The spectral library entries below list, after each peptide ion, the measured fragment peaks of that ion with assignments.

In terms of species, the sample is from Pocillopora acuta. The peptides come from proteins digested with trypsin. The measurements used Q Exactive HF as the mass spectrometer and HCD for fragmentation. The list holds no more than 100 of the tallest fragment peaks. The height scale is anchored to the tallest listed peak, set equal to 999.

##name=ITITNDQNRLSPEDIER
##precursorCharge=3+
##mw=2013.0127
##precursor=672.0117
(142.12 : 116)
(147.11 : 15)
(152.11 : 35)
(169.13 : 17)
(171.08 : 14)
(173.13 : 22) [internal-LS-CO]
(175.12 : 137) [y1]
(187.12 : 15)
(187.14 : 411) [a2]
(197.13 : 125) [b2-H2O]
(201.12 : 29) [internal-LS]
(215.12 : 14)
(215.14 : 282) [b2]
(216.10 : 12) [internal-TN]
(229.12 : 14) [internal-DI]
(244.13 : 12)
(251.07 : 20)
(298.18 : 12) [internal-LSP]
(304.13 : 27)
(304.16 : 19) [y2]
(310.21 : 92) [b3-H2O]
(316.19 : 15) [internal-TIT]
(342.13 : 15) [internal-PED]
(379.69 : 43) [y6(2+)]
(417.25 : 211) [y3]
(532.27 : 67) [y4]
(557.80 : 21) [y9(2+)]
(614.82 : 37) [y10(2+)]
(628.30 : 12)
(628.65 : 13)
(632.30 : 12)
(639.33 : 13)
(652.37 : 25)
(661.32 : 20) [y5]
(670.33 : 29) [y11-NH3(2+)]
(678.85 : 206) [y11(2+)]
(703.34 : 14)
(721.38 : 26)
(736.36 : 129) [y12(2+)]
(741.35 : 20) [y6-NH3]
(745.39 : 13)
(758.37 : 165) [y6]
(778.38 : 12)
(784.37 : 14) [y13-H2O(2+)]
(784.87 : 28) [y13-NH3(2+)]
(793.38 : 371) [y13(2+)]
(793.73 : 16)
(794.90 : 27)
(813.89 : 14)
(814.38 : 16)
(821.90 : 23)
(825.38 : 16)
(826.88 : 18)
(827.41 : 13)
(828.39 : 24)
(834.90 : 31) [y14-H2O(2+)]
(835.39 : 83) [y14-NH3(2+)]
(836.40 : 12)
(842.41 : 18)
(843.71 : 13)
(843.90 : 978) [y14(2+)]
(844.21 : 20)
(848.91 : 27)
(849.40 : 30)
(862.42 : 13)
(878.43 : 12)
(878.93 : 14)
(883.93 : 14)
(891.44 : 45) [y15-H2O(2+)]
(891.94 : 84) [y15-NH3(2+)]
(900.45 : 999) [b8]
(901.10 : 14)
(901.30 : 15)
(901.65 : 16)
(911.46 : 12) [b16-H2O(2+)]
(912.43 : 14)
(921.45 : 14)
(928.95 : 25)
(929.45 : 58)
(933.96 : 13)
(940.45 : 22)
(941.97 : 71) [y16-H2O(2+)]
(942.95 : 48)
(947.44 : 13)
(950.97 : 656) [y16(2+)]
(955.49 : 13)
(955.96 : 57)
(958.49 : 48) [y8]
(1042.53 : 24)
(1097.53 : 14)
(1155.54 : 16)
(1169.53 : 21)
(1211.60 : 13) [y10-NH3]
(1270.57 : 47)
(1383.65 : 57)
(1484.69 : 34)
(1513.69 : 15)
(1530.68 : 12)
(1625.75 : 23)
(1727.81 : 17)
//
ID confidence: firm, 99%

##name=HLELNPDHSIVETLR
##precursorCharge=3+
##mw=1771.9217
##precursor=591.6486
(129.10 : 999)
(130.09 : 62)
(136.08 : 268)
(147.11 : 135)
(157.13 : 126)
(158.09 : 64) [y1-NH3]
(159.08 : 52)
(173.13 : 52) [internal-SI-CO]
(175.12 : 288) [y1]
(178.13 : 58)
(183.11 : 65) [internal-SI-H2O]
(183.15 : 51)
(185.13 : 76)
(185.17 : 88)
(187.14 : 62) [internal-TL-CO]
(197.13 : 80) [internal-TL-H2O]
(199.18 : 134)
(200.14 : 81) [internal-LN-CO]
(201.12 : 107) [internal-SI]
(212.10 : 47) [internal-NP]
(213.09 : 83) [internal-PD]
(215.14 : 141) [internal-TL]
(219.15 : 51)
(223.16 : 385) [a2]
(225.10 : 149) [internal-HS]
(226.12 : 212)
(228.13 : 65) [internal-LN]
(229.12 : 75) [internal-VE]
(240.13 : 77)
(242.19 : 50)
(243.13 : 168) [internal-LE]
(244.13 : 156)
(244.17 : 61)
(249.16 : 50)
(251.07 : 108)
(251.15 : 489) [b2]
(288.20 : 68) [y2]
(304.13 : 97)
(339.17 : 58)
(350.15 : 63) [internal-PDH]
(362.18 : 113) [b3-H2O]
(380.19 : 103) [b3]
(389.25 : 92) [y3]
(450.25 : 83)
(464.74 : 82)
(468.77 : 97) [y8-H2O(2+)]
(477.77 : 188) [y8(2+)]
(478.26 : 108)
(478.73 : 128) [b8(2+)]
(479.24 : 75)
(486.24 : 75)
(493.28 : 82) [b4]
(499.74 : 47)
(504.24 : 74)
(513.24 : 125) [b9-H2O(2+)]
(518.30 : 143) [y4]
(522.25 : 152) [b9(2+)]
(574.81 : 126) [y10-H2O(2+)]
(579.29 : 110)
(579.64 : 55)
(583.29 : 54)
(583.81 : 212) [y10(2+)]
(585.65 : 90) [precursor-H2O(3+)]
(585.98 : 115) [precursor-NH3(3+)]
(607.32 : 330) [b5]
(617.36 : 315) [y5]
(625.33 : 85)
(626.82 : 52)
(632.32 : 81) [y11-NH3(2+)]
(640.83 : 123) [y11(2+)]
(647.32 : 50)
(678.34 : 52)
(680.34 : 421)
(680.88 : 54)
(688.37 : 55) [y12-H2O(2+)]
(722.40 : 138)
(730.45 : 339) [y6]
(734.36 : 48) [b13-H2O(2+)]
(736.92 : 47)
(737.41 : 72)
(744.38 : 91)
(752.88 : 115) [y13-H2O(2+)]
(761.89 : 117) [y13(2+)]
(792.39 : 48)
(793.45 : 49)
(809.40 : 58)
(809.92 : 48) [y14-NH3(2+)]
(817.48 : 603) [y7]
(818.94 : 100)
(819.40 : 336) [b7]
(827.41 : 564)
(889.47 : 47)
(906.44 : 84)
(954.53 : 266) [y8]
(956.52 : 53)
(961.47 : 66)
(1069.58 : 68) [y9]
(1070.54 : 65)
(1166.62 : 184) [y10]
(1167.61 : 106)
//
ID confidence: firm, 99%

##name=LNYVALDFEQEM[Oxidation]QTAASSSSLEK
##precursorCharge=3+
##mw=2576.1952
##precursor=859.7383
(183.11 : 108) [internal-SL-H2O]
(200.14 : 78) [a2]
(201.12 : 89) [internal-SL]
(211.11 : 129) [b2-NH3]
(212.10 : 70)
(213.09 : 65)
(215.14 : 59)
(226.12 : 62)
(228.13 : 999) [b2]
(233.09 : 77)
(235.11 : 108) [internal-DF-CO]
(235.14 : 108) [internal-YV-CO]
(240.10 : 83) [internal-EQ-H2O]
(244.17 : 96)
(250.12 : 67) [internal-NY-CO]
(251.07 : 104)
(258.11 : 121) [internal-EQ]
(258.14 : 117) [y2-H2O]
(259.08 : 75)
(263.10 : 104) [internal-DF]
(263.14 : 100) [internal-YV]
(276.10 : 98) [internal-M[Oxidation]Q]
(276.16 : 131) [y2]
(277.12 : 83) [internal-FE]
(278.11 : 123) [internal-NY]
(300.16 : 124) [internal-ALD]
(334.18 : 116) [internal-YVA]
(346.18 : 89)
(360.15 : 66)
(377.18 : 163) [internal-NYV]
(389.24 : 92) [y3]
(391.20 : 849) [b3]
(392.14 : 76) [internal-DFE]
(405.18 : 59)
(431.19 : 120)
(445.25 : 184)
(448.22 : 175) [internal-NYVA]
(462.27 : 77) [a4]
(473.24 : 69) [b4-NH3]
(476.27 : 157) [y4]
(490.27 : 151) [b4]
(516.18 : 67)
(516.28 : 107)
(544.28 : 135) [b5-NH3]
(545.77 : 68) [y11-H2O(2+)]
(546.28 : 60) [y5-NH3]
(561.30 : 212) [b5]
(563.30 : 217) [y5]
(576.26 : 82)
(609.28 : 227)
(629.36 : 76)
(649.25 : 73)
(650.34 : 322) [y6]
(657.35 : 73)
(674.39 : 136) [b6]
(704.33 : 67)
(708.32 : 59)
(737.37 : 703) [y7]
(739.35 : 80)
(748.34 : 60) [y14-NH3(2+)]
(789.40 : 79)
(790.40 : 88) [y8-H2O]
(803.38 : 61)
(808.41 : 942) [y8]
(811.37 : 61)
(819.38 : 76)
(833.38 : 75)
(879.44 : 874) [y9]
(919.44 : 65)
(934.45 : 71)
(936.47 : 66)
(962.47 : 109)
(966.45 : 61)
(974.44 : 59)
(980.49 : 715) [y10]
(1030.51 : 60)
(1031.50 : 62)
(1065.52 : 76) [b9]
(1073.51 : 93)
(1074.50 : 64)
(1090.54 : 116) [y11-H2O]
(1091.52 : 198) [y11-NH3]
(1093.52 : 59)
(1094.53 : 68)
(1108.55 : 326) [y11]
(1174.54 : 59)
(1175.55 : 64) [y21(2+)]
(1191.58 : 152) [y12-CH4SO]
(1193.56 : 64)
(1237.57 : 64) [y12-H2O]
(1238.56 : 66) [y12-NH3]
(1255.58 : 211) [y12]
(1302.60 : 59)
(1320.64 : 94)
(1322.62 : 66) [b11]
(1366.61 : 84) [y13-H2O]
(1384.63 : 165) [y13]
(1414.62 : 79)
(1495.66 : 83) [y14-NH3]
(1512.67 : 67) [y14]
//
ID confidence: firm, 99%

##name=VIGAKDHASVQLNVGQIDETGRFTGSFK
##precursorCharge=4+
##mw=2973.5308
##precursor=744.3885
(211.14 : 95)
(213.16 : 233) [b2]
(228.13 : 137)
(233.13 : 319)
(242.15 : 92) [internal-IGA]
(248.16 : 143)
(251.07 : 123)
(253.09 : 187)
(261.12 : 236)
(304.12 : 109)
(390.17 : 124)
(431.23 : 124) [b9-H2O(2+)]
(434.23 : 118)
(440.24 : 150) [b9(2+)]
(539.27 : 86) [y5]
(553.80 : 176) [b11(2+)]
(562.28 : 93)
(565.29 : 118) [y10(2+)]
(580.29 : 113)
(603.28 : 212)
(610.35 : 103) [b12(2+)]
(614.30 : 254)
(623.31 : 84)
(627.31 : 160)
(643.35 : 122)
(656.33 : 94)
(660.34 : 94)
(667.37 : 141) [b13(2+)]
(679.33 : 171) [y12(2+)]
(680.32 : 86)
(688.36 : 91)
(689.34 : 85)
(716.11 : 150)
(716.36 : 281)
(722.38 : 212)
(725.35 : 270)
(735.36 : 89)
(739.37 : 97)
(740.39 : 134)
(748.37 : 113)
(757.88 : 156)
(760.87 : 110)
(763.37 : 84) [y14-NH3(2+)]
(766.37 : 198)
(769.38 : 88)
(771.88 : 756) [y14(2+)]
(787.38 : 85)
(789.89 : 386)
(808.40 : 84)
(817.42 : 256)
(821.42 : 299) [y15(2+)]
(847.41 : 114)
(854.39 : 373)
(861.43 : 115)
(869.93 : 102) [y16-NH3(2+)]
(870.42 : 96)
(878.44 : 564) [y16(2+)]
(894.44 : 311) [b26(3+)]
(896.43 : 87)
(899.46 : 116) [y8]
(904.47 : 103)
(904.91 : 186)
(911.44 : 119)
(915.46 : 93)
(918.47 : 106)
(921.47 : 304) [y26(3+)]
(934.98 : 312) [y17(2+)]
(935.48 : 391) [y17(2+)+i]
(945.46 : 171)
(947.48 : 99)
(959.50 : 95)
(961.46 : 86)
(967.47 : 306)
(975.50 : 147)
(978.55 : 132) [b10]
(983.99 : 229)
(984.49 : 336)
(989.97 : 182)
(990.50 : 222) [y18-NH3(2+)]
(993.48 : 87)
(999.01 : 102) [y18(2+)]
(999.50 : 136)
(1000.52 : 143) [y9]
(1007.53 : 216)
(1008.52 : 133)
(1025.49 : 217)
(1031.54 : 104)
(1048.54 : 107) [y19(2+)]
(1092.06 : 110) [y20(2+)]
(1106.58 : 85) [b11]
(1121.56 : 87)
(1129.57 : 198) [y10]
(1130.55 : 239)
(1202.62 : 124)
(1226.58 : 84) [y11-H2O]
(1227.59 : 999)
(1244.59 : 280) [y11]
(1340.66 : 143) [y12-NH3]
(1357.67 : 155) [y12]
(1542.75 : 158) [y14]
//
ID confidence: firm, 99%